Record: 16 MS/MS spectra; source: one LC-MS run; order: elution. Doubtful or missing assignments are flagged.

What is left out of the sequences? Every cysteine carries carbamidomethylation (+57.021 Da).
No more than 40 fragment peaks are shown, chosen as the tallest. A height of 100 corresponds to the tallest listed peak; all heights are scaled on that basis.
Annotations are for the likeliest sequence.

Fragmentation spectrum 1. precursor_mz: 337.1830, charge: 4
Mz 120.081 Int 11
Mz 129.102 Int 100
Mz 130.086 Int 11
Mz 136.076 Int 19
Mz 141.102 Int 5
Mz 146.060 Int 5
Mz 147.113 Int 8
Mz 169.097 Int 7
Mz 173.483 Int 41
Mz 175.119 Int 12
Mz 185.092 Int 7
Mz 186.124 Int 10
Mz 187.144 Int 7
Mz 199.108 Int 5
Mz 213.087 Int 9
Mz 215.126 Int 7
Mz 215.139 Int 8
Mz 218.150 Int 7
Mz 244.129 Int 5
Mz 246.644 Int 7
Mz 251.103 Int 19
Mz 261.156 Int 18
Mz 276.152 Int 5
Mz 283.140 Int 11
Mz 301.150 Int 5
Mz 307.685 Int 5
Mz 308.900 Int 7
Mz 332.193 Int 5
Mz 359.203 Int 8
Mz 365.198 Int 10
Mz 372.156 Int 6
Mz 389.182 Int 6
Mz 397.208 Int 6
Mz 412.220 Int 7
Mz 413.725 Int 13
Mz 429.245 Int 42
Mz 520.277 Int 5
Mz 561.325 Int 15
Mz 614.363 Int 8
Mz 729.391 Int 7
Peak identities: 147.11 is y1, 261.16 is y2, 332.19 is y3, 429.25 is y4, 215.13 is y4++, 614.36 is y6, 307.69 is y6++, 729.39 is y7, 365.20 is y7++, 413.73 is y8++, 276.15 is y8+++, 520.28 is b4, 129.10 is y1-H2O, 130.09 is y1-NH3, 244.13 is y2-NH3, 412.22 is y4-NH3, 389.18 is b3-H2O, 251.10 is a2, 141.10 is PA-CO internal, 169.10 is PA internal, 185.09 is PD-CO internal, 186.12 is GK internal, 213.09 is PD internal, 283.14 is PAN internal, 301.15 is DGK internal, 136.08 is Imm-Y
Proposed sequence: DYKIPDGKPANK
Confidence: almost certain
Other possibilities: n/a
Mods: none
Protein match: Soluble inorganic pyrophosphatase 1, chloroplastic (ppa1, Q93Y52)
Observed mass: 1344.703 Da
Residues the ladder does not order: D1-I4, G7-K8

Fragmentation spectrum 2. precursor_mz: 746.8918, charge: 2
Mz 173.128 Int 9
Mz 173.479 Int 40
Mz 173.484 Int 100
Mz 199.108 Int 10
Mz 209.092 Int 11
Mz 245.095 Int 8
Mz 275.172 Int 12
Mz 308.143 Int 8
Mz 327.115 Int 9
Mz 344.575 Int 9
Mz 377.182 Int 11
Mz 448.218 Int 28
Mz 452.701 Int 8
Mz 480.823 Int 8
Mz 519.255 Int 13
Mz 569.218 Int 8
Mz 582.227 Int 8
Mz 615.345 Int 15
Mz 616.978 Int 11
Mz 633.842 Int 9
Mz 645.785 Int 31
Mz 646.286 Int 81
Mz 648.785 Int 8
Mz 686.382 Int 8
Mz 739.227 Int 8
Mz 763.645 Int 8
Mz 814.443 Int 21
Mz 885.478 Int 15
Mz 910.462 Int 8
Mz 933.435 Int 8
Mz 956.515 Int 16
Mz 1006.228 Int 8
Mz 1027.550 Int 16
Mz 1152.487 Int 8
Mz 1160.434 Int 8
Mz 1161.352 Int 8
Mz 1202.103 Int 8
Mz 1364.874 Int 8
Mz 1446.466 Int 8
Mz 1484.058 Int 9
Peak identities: 275.17 is y3, 615.35 is y7, 686.38 is y8, 814.44 is y10, 885.48 is y11, 956.52 is y12, 1027.55 is y13, 633.84 is y16++, 209.09 is b2-H2O, 377.18 is b4-H2O, 448.22 is b5-H2O, 519.26 is b6-H2O, 199.11 is a2
Proposed sequence: EPPAAAAAGAAPTAAAGK
Confidence: highly likely
Other possibilities: n/a
Mods: none
Protein match: Enoyl reductase (ER) domain-containing protein (CHLRE_10g431550v5, A8IB95)
Observed mass: 1491.769 Da
Residues the ladder does not order: E1-P2, P3-A5, G9-A10, P12-A15, A16-K18

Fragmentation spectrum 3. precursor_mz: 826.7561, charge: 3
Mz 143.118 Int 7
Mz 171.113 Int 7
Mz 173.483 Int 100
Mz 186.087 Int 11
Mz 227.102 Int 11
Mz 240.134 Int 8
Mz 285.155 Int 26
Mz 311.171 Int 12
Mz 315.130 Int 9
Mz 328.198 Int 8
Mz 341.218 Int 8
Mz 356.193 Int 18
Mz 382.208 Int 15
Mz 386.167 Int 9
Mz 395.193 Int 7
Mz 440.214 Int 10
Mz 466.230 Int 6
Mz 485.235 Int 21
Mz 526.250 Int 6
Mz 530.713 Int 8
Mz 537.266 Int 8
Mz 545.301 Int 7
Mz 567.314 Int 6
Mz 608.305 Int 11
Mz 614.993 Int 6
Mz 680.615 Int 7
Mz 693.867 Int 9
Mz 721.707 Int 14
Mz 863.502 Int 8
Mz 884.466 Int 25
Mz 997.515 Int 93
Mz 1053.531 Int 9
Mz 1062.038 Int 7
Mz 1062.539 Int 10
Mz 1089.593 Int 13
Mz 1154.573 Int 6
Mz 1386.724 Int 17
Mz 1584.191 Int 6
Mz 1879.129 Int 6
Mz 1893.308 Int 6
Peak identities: 341.22 is y3, 567.31 is y5, 863.50 is y8, 1089.59 is y10, 545.30 is y10++, 1386.72 is y13, 693.87 is y13++, 884.47 is y18++, 997.52 is y20++, 1062.04 is y21++, 1154.57 is y23++, 171.11 is b2, 285.16 is b3, 356.19 is b4, 485.24 is b5, 1053.53 is y21-NH3++, 143.12 is a2, 328.20 is a4, 186.09 is NA internal, 227.10 is EP internal, 240.13 is PAA internal, 311.17 is PAAA internal, 315.13 is NAE internal, 382.21 is PAAAA internal, 395.19 is PEPA internal, 466.23 is PEPAA internal, 537.27 is PEPAAA internal, 1062.54 is y21++ 13C
Proposed sequence: AVNAEPEPAAAAPAEPEPAKPEPPK
Confidence: highly likely
Other possibilities: n/a
Mods: none
Protein match: NAD(P)-binding domain-containing protein (CHLRE_06g269050v5, A0A2K3DN68)
Observed mass: 2477.246 Da
Residues the ladder does not order: A1-V2, P6-E7, P8-A12, P13-E15, P16-E17, P18-K20, P21-E22, P23-K25

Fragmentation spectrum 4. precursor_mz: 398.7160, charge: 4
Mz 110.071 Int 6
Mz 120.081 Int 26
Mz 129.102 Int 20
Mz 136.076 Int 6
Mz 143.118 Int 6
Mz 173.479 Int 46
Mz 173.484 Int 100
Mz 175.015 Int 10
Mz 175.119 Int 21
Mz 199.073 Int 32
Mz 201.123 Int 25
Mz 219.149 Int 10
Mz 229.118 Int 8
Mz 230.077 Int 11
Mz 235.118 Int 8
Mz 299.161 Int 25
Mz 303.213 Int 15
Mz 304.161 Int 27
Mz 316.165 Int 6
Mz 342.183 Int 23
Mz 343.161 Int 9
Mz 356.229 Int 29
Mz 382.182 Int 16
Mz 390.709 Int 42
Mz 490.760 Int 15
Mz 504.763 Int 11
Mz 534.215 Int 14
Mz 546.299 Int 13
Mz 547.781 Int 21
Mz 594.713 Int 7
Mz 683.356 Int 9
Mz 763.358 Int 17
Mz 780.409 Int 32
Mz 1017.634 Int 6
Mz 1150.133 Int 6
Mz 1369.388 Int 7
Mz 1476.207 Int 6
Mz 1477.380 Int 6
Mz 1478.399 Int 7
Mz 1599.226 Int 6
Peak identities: 175.12 is y1, 304.16 is y2, 534.22 is y4, 763.36 is y6, 382.18 is y6++, 356.23 is b4, 120.08 is Imm-F
Proposed sequence: KGVAINFVTKDDER
Confidence: highly likely
Other possibilities: n/a
Mods: none
Protein match: RNA helicase (CHLRE_06g298650v5, A0A2K3DQS2)
Observed mass: 1590.835 Da
Residues the ladder does not order: K1-A4, I5-V8, T9-K10

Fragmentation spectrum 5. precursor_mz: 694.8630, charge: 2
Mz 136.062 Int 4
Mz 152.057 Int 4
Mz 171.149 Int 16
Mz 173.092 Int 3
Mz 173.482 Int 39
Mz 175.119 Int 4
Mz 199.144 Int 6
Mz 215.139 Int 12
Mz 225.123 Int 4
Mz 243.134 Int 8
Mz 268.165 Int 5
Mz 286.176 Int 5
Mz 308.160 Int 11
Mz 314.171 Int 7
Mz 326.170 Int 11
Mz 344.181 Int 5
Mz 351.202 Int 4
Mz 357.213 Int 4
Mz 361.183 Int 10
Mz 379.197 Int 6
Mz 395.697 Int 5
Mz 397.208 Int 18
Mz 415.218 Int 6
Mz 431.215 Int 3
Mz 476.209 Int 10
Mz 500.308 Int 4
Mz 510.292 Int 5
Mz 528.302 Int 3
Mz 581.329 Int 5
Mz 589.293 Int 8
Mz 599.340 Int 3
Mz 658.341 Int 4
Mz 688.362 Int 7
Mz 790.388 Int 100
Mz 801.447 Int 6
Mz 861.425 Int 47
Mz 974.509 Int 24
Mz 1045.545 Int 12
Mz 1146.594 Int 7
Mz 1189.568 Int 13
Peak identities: 175.12 is y1, 790.39 is y7, 395.70 is y7++, 861.43 is y8, 431.22 is y8++, 974.51 is y9, 1045.55 is y10, 1146.59 is y11, 243.13 is b2, 344.18 is b3, 415.22 is b4, 528.30 is b5, 599.34 is b6, 225.12 is b2-H2O, 326.17 is b3-H2O, 397.21 is b4-H2O, 510.29 is b5-H2O, 581.33 is b6-H2O, 215.14 is a2, 500.31 is a5, 173.09 is TA internal, 268.17 is LTA-H2O internal, 286.18 is LTA internal, 357.21 is TALA internal
Proposed sequence: ELTALAPSACTVR
Confidence: almost certain
Other possibilities: n/a
Mods: only the fixed ones
Protein match: Actin-related protein (ACT2, O24426)
Observed mass: 1387.711 Da
Residues the ladder does not order: E1-L2, P7-V12

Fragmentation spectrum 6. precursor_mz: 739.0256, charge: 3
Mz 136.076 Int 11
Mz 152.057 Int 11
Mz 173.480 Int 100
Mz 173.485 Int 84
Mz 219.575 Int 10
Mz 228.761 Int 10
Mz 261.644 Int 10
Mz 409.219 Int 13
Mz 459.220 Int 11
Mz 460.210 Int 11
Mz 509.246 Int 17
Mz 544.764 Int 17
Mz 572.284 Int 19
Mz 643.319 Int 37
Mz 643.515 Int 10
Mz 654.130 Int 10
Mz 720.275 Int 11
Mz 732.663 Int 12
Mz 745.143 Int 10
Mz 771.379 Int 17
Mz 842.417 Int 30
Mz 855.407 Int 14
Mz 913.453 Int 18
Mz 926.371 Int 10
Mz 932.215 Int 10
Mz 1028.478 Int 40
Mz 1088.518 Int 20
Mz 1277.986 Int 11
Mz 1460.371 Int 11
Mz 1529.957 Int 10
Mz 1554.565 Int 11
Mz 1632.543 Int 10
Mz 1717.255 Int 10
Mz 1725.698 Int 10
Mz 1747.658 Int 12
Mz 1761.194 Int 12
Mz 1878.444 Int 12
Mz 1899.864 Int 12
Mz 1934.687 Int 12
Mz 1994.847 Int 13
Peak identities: 409.22 is y3, 572.28 is y4, 643.32 is y5, 771.38 is y6, 842.42 is y7, 913.45 is y8, 1028.48 is y9, 459.22 is b5, 509.25 is b11++, 1088.52 is b12, 544.76 is b12++, 136.08 is Imm-Y
Proposed sequence: SGADKVSIGSDAVDAAQAYYAR
Confidence: highly likely
Other possibilities: n/a
Mods: none
Protein match: Uncharacterized protein (CHLRE_11g481500v5, A0A2K3D8R8)
Observed mass: 2214.055 Da
Residues the ladder does not order: S1-K5, V6-D11, Y20-R22

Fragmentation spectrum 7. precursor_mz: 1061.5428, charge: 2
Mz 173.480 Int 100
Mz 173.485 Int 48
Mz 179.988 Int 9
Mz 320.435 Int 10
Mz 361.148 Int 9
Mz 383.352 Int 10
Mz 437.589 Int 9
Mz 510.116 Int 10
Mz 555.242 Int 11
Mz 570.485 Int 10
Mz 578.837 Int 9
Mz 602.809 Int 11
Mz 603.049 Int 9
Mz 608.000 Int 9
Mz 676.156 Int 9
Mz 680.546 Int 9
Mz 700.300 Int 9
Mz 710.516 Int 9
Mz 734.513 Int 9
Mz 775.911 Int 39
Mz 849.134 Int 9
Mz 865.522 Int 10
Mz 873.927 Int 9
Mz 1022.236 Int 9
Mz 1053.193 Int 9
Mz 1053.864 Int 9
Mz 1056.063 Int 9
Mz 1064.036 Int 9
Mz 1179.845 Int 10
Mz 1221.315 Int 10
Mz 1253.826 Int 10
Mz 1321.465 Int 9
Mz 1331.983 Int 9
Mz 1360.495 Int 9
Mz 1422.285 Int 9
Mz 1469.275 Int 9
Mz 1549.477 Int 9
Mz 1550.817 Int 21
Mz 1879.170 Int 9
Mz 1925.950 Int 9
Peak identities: 1550.82 is y14, 775.91 is y14++, 555.24 is b5-NH3
Proposed sequence: TNNELPPSDQIITAQPDIR
Confidence: about even
Other possibilities: n/a
Observed mass: 2121.071 Da

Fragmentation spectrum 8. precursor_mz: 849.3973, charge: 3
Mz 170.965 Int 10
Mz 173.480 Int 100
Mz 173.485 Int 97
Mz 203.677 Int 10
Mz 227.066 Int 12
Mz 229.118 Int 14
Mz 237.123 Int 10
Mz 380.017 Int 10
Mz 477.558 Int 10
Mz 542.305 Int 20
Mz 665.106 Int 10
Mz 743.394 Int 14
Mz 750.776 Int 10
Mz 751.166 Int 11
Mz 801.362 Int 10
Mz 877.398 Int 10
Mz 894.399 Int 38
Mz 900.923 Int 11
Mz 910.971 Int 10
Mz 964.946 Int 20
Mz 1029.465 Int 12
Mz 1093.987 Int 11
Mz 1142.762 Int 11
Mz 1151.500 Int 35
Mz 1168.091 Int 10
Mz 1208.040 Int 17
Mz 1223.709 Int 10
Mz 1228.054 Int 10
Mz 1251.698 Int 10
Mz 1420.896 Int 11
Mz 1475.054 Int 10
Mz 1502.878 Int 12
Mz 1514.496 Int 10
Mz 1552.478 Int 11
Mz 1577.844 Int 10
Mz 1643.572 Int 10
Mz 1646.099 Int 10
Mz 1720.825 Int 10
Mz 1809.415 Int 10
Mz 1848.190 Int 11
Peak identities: 743.39 is b6, 542.31 is b10++, 964.95 is b21++, 1029.47 is b22++, 1093.99 is b23++, 1151.50 is b24++, 1208.04 is b25++
Proposed sequence: KKIEEDALGVGSGGGGGGDDEEEDLL
Confidence: highly likely
Other possibilities: n/a
Mods: none
Protein match: Uncharacterized protein (CHLRE_02g099150v5, A8I1Y7)
Observed mass: 2545.170 Da
Residues the ladder does not order: K1-D6, A7-V10, G11-E21

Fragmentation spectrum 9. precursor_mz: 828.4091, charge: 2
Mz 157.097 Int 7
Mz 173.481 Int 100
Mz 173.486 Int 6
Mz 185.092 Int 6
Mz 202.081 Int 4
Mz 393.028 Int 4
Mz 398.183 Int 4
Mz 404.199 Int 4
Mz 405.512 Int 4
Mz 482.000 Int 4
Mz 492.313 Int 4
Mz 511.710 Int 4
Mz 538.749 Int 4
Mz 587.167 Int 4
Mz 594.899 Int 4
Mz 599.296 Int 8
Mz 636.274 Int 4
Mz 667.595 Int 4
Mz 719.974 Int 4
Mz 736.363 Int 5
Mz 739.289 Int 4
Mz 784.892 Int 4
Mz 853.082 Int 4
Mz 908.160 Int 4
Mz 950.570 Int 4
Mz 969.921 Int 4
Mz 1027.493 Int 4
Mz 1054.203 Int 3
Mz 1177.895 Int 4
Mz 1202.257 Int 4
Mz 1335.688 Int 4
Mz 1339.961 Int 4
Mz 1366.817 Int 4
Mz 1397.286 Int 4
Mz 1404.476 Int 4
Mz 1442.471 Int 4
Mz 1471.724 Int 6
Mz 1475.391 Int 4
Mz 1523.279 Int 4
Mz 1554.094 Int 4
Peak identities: 599.30 is y5, 1027.49 is y9, 1471.72 is y13, 736.36 is y13++, 784.89 is y14++, 185.09 is b2, 157.10 is a2
Proposed sequence: SPPYALDALEPHMSK
Confidence: highly likely
Other possibilities: n/a
Mods: none
Observed mass: 1654.804 Da
Residues the ladder does not order: P3-L6, D7-E10, P11-K15

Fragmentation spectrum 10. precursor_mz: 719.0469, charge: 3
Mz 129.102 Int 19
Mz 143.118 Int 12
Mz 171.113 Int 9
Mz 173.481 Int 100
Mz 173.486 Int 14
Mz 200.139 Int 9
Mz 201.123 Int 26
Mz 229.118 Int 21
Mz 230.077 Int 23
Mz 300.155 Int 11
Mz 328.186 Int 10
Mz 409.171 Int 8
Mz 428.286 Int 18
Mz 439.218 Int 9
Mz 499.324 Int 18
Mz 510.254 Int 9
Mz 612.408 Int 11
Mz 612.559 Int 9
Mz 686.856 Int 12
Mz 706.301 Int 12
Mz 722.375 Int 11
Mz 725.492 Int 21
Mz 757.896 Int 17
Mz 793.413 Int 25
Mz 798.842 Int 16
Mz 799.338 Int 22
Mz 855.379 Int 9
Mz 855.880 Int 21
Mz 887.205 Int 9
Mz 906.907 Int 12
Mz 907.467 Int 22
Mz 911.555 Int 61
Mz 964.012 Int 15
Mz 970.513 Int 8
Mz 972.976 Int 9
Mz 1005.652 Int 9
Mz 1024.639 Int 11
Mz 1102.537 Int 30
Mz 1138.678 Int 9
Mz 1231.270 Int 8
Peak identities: 1102.54 is y10, 686.86 is y13++, 722.38 is y14++, 757.90 is y15++, 793.41 is y16++, 907.47 is y18++, 964.01 is y19++, 229.12 is b2, 439.22 is b4-H2O, 201.12 is a2, 300.16 is DLA internal, 328.19 is VLD internal
Proposed sequence: EVLDLAAAAAKPGVTTDELDR
Confidence: highly likely
Other possibilities: n/a
Mods: none
Protein match: Methionine aminopeptidase (CHLRE_06g279750v5, A8J1Z0)
Observed mass: 2154.119 Da
Residues the ladder does not order: E1-V2, D4-L5, A9-K11, P12-R21

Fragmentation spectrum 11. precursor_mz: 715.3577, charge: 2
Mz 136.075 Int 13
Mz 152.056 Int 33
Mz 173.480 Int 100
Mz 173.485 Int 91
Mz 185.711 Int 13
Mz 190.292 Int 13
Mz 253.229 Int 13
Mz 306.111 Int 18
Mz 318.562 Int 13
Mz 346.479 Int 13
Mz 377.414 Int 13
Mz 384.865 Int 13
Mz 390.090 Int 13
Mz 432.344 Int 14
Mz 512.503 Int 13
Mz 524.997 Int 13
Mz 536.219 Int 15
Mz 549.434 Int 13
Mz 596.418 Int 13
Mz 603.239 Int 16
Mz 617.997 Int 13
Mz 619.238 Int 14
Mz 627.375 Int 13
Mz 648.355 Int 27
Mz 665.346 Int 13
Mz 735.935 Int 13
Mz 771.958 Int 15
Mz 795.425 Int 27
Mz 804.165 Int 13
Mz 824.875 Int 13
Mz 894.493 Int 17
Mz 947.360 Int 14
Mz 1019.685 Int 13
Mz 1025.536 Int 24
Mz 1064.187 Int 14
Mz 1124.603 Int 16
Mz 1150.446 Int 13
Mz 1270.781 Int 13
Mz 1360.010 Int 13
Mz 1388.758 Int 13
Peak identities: 648.36 is y6, 795.43 is y7, 894.49 is y8, 1025.54 is y9, 1124.60 is y10, 306.11 is b3, 536.22 is b5
Proposed sequence: TGM(+15.99)VMVFGEITTK
Confidence: highly likely
Other possibilities: n/a
Mods: oxidation on M3
Protein match: S-adenosylmethionine synthase (METM, A8HYU5)
Observed mass: 1428.701 Da
Residues the ladder does not order: T1-M3, G8-K13

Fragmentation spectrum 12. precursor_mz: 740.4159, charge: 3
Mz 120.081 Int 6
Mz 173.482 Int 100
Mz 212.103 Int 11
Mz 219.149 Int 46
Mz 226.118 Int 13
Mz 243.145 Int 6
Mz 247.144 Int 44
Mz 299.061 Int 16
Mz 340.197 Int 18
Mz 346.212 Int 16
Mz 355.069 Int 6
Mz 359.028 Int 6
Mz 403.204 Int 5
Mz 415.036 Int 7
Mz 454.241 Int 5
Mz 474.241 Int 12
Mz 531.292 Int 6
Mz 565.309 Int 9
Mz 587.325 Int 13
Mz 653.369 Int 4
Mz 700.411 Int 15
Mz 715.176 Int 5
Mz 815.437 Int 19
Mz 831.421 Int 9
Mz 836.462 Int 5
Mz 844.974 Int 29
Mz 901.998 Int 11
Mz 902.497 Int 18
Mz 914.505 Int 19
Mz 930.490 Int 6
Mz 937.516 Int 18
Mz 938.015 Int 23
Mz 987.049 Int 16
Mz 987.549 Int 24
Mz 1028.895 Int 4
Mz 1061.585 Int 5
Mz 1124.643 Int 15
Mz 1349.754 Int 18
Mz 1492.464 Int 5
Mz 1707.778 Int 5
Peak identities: 403.20 is y3, 474.24 is y4, 587.33 is y5, 700.41 is y6, 815.44 is y7, 914.51 is y8, 1124.64 is y10, 1349.75 is y12, 844.97 is y15++, 902.00 is y16++, 937.52 is y17++, 987.05 is y18++, 247.14 is b2, 346.21 is b3, 531.29 is b5, 653.37 is b12++, 836.46 is y15-NH3++, 219.15 is a2, 212.10 is NP internal, 226.12 is PQ internal, 243.15 is NK internal, 340.20 is PNK internal, 454.24 is NPNK internal, 565.31 is PNKPQ internal, 120.08 is Imm-F, 902.50 is y16++ 13C, 938.02 is y17++ 13C, 987.55 is y18++ 13C
Proposed sequence: VFVANPNKPQPIVDILANNR
Confidence: almost certain
Other possibilities: n/a
Mods: none
Protein match: Uncharacterized protein (CHLRE_17g709950v5, A0A2K3CPK4)
Observed mass: 2218.226 Da
Residues the ladder does not order: V1-F2, P6-K8, P9-Q10, P11-I12, N18-R20

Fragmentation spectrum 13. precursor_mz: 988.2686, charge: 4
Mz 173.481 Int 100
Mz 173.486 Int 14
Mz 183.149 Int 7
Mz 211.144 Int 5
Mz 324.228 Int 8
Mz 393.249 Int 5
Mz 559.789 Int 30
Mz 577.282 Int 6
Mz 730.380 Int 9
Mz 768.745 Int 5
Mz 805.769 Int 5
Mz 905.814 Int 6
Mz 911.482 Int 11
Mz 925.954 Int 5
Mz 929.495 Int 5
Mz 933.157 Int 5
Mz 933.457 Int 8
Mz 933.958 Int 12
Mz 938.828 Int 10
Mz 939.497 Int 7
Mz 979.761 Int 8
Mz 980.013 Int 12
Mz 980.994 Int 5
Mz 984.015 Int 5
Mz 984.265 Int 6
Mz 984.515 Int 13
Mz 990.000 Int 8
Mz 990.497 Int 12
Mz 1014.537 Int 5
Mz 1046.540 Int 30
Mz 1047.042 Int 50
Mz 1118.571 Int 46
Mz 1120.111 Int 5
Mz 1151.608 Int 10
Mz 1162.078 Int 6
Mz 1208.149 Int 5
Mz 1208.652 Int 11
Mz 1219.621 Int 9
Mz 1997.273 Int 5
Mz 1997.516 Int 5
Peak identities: 577.28 is y5, 1118.57 is y10, 559.79 is y10++, 1219.62 is y11, 933.46 is b19++, 990.00 is b20++, 1046.54 is b21++, 730.38 is b22+++, 1151.61 is b23++, 1208.15 is b24++, 805.77 is b24+++, 980.99 is b20-H2O++, 984.02 is parent-NH3++++, 324.23 is ILP internal, 933.96 is b19++ 13C, 984.27 is parent-NH3++++ 13C, 984.52 is parent-NH3++++ 13C2, 990.50 is b20++ 13C, 1047.04 is b21++ 13C, 1208.65 is b24++ 13C
Proposed sequence: GLDM(+15.99)KDVDVPVIGGHAGSTILPLLSQTTPPVTFTEAEK
Confidence: about even
Other possibilities: n/a
Observed mass: 3949.045 Da

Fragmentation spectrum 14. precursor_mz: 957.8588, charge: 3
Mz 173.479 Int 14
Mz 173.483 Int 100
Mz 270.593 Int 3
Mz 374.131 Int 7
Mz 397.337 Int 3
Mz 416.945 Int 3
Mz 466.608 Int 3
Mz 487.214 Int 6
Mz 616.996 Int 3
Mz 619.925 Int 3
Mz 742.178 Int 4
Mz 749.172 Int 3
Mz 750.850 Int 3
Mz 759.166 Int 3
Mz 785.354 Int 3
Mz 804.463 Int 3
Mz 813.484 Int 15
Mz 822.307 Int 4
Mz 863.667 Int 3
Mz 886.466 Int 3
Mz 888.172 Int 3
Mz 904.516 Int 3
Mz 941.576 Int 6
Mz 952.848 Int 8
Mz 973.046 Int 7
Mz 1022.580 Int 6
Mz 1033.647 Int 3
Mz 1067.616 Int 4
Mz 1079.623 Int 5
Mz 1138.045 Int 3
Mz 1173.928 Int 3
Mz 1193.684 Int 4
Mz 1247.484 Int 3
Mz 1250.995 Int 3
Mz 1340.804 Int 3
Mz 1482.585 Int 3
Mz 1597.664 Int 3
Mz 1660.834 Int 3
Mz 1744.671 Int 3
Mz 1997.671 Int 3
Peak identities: 813.48 is y7, 941.58 is y8, 804.46 is y15++, 904.52 is y17++, 973.05 is y18++, 1022.58 is y19++, 374.13 is b4, 487.21 is b5
Proposed sequence: DSGNIDILVHSLANGPEVVKPLLEVSR
Confidence: highly likely
Other possibilities: n/a
Mods: none
Protein match: Uncharacterized protein (CHLRE_06g294950v5, A0A2K3DQI2)
Observed mass: 2870.555 Da
Residues the ladder does not order: D1-N4, D6-L8, S11-L12, A13-V19, P21-R27

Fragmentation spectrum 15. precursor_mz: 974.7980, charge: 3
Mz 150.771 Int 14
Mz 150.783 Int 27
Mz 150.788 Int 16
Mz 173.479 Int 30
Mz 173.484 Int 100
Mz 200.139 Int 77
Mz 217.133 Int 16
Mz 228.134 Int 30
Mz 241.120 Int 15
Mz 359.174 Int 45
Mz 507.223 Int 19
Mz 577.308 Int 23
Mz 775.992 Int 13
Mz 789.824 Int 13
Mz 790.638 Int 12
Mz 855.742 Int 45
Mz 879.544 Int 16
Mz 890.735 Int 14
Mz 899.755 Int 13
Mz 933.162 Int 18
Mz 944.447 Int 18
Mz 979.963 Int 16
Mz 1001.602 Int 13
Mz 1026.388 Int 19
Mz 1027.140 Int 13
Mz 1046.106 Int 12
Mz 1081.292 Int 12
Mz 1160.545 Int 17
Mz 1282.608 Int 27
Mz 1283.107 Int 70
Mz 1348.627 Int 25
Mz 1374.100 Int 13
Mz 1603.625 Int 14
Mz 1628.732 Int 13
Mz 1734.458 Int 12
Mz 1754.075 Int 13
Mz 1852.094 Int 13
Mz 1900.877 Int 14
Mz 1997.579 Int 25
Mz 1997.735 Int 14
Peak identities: 577.31 is y5, 944.45 is y17++, 979.96 is y18++, 1160.55 is y21++, 1282.61 is y23++, 228.13 is b2, 359.17 is b3, 200.14 is a2, 507.22 is PFFD internal, 1283.11 is y23++ 13C
Proposed sequence: NLMPFFDVAYQGFATGDLDKDAYAPR
Confidence: about even
Other possibilities: n/a
Observed mass: 2921.372 Da

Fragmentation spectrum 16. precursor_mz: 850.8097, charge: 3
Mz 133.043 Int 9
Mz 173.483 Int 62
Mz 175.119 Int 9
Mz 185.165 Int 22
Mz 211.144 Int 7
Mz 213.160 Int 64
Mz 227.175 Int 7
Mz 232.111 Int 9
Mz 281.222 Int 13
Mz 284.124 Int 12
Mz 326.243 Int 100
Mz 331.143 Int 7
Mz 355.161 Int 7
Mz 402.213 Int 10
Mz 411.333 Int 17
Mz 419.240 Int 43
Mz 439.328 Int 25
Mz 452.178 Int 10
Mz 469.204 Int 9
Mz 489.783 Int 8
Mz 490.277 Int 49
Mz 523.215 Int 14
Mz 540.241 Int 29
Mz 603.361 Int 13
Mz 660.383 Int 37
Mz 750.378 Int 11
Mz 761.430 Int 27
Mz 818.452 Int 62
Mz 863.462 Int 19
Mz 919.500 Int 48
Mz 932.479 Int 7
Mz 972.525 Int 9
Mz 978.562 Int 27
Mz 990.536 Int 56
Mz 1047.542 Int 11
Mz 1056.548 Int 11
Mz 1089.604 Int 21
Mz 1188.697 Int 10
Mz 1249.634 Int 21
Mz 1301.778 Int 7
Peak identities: 175.12 is y1, 419.24 is y3, 490.28 is y4, 603.36 is y5, 660.38 is y6, 761.43 is y7, 818.45 is y8, 919.50 is y9, 990.54 is y10, 1089.60 is y11, 1249.63 is y12, 1056.55 is y21++, 213.16 is b2, 326.24 is b3, 439.33 is b4, 978.56 is b10, 1188.70 is b12, 1301.78 is b13, 402.21 is y3-NH3, 972.53 is y10-H2O, 1047.54 is y21-H2O++, 185.17 is a2, 411.33 is a4, 211.14 is LP internal, 227.18 is LL internal, 284.12 is PAD internal, 331.14 is CVA internal, 355.16 is PADA internal, 469.20 is PADAN internal, 540.24 is PADANA internal, 133.04 is Imm-C(cam)
Proposed sequence: VLLLPADANAPLICVATGTGIAPFR
Confidence: almost certain
Other possibilities: n/a
Mods: only the fixed ones
Observed mass: 2549.407 Da
Residues the ladder does not order: V1-L2, P5-A10, P11-L12, P23-F24

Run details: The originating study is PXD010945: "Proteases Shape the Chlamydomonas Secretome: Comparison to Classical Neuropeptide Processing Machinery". Source species: Chlamydomonas reinhardtii. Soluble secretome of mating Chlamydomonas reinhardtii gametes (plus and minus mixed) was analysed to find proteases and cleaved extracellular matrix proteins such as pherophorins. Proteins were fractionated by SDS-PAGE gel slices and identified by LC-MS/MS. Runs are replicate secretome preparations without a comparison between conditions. Sample details: material: soluble secretome of mating gametes; extract: SDS-PAGE gel slice, tryptic digest. For digestion, trypsin was used. The fragmentation method was HCD, and the measurements were made on Orbitrap Fusion.